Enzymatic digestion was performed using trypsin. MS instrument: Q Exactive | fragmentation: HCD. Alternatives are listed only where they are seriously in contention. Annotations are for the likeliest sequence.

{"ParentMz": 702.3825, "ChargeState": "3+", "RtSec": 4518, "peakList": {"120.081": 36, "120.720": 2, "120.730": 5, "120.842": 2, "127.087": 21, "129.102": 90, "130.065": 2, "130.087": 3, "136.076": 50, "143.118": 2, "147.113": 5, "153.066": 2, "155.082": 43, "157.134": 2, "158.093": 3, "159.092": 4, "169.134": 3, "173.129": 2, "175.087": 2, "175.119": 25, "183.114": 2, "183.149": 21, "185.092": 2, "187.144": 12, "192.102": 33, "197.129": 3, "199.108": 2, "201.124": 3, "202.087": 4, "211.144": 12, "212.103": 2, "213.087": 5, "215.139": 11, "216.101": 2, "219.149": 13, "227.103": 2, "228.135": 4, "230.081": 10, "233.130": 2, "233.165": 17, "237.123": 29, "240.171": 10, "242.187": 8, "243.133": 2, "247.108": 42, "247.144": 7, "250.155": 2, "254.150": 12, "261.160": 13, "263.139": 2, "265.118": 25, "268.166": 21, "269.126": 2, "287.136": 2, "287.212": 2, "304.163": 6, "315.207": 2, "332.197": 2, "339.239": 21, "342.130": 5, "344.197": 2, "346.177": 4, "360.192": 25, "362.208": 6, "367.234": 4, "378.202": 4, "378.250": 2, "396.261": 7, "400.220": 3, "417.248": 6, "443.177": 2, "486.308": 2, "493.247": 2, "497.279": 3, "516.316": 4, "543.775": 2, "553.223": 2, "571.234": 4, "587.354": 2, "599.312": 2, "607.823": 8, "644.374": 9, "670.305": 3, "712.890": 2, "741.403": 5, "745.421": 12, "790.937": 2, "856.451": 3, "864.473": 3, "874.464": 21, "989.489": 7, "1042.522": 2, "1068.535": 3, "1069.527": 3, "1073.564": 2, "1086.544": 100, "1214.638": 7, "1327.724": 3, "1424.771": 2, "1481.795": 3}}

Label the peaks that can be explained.
- y10, 1086.544
- imm(Y), 136.076
- internal GP, 155.082
- b2-H2O, 247.108
- imm(F), 120.081
- a2, 237.123
- y1, 175.119
- b3-H2O, 360.192
- b2, 265.118
- y8, 874.464
- internal PL-CO, 183.149
- internal GP-CO, 127.087
- internal PLK, 339.239
- internal GPL, 268.166
- internal IF-CO, 233.165
- internal FV-CO, 219.149
- internal IF, 261.160
- internal TI-CO, 187.144
- internal PL, 211.144
- internal VGP, 254.150
- y7, 745.421
- internal TI, 215.139
- y6, 644.374
- internal LK, 242.187
- y11^2+, 607.823
- y9, 989.489
- y11, 1214.638
- internal GPLK, 396.261
- internal FV, 247.144
- y3, 417.248
- internal TIF, 362.208
- y2, 304.163
- internal PDE, 342.130
- internal PD, 213.087
- y14^2+, 741.403
- b3, 378.202
- internal PDETGA, 571.234
- y4, 516.316
- internal GAV, 228.135
- internal VGPL, 367.234
- y14, 1481.795
- internal TI-H2O, 197.129
- y10-NH3, 1069.527
- y10-H2O, 1068.535
- y3-NH3, 400.220
- y8-H2O, 856.451
- y16^2+, 864.473
- y12, 1327.724
- y1-NH3, 158.093
- y10^2+, 543.775
- y5, 587.354
- y15^2+, 790.937
- y13, 1424.771
- internal LE, 243.133
- internal PDET, 443.177
- y11-NH3^2+, 599.312
- internal PD-CO, 185.092
- internal TIF-H2O, 344.197
- y2-NH3, 287.136
- y13^2+, 712.890

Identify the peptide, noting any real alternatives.
YTIFVGPLKPDETGAVLER [0.99]

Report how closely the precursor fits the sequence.
Calculated m/z: 702.3808; error: +2.5 ppm.

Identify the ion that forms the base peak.
m/z 1086.544 is due to y10, that is, the last 10 residues (PDETGAVLER), charge 1+.

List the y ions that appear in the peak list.
y1, y2, y3, y4, y5, y6, y7, y8, y9, y10, y11, y12, y13, y14, y15 and y16.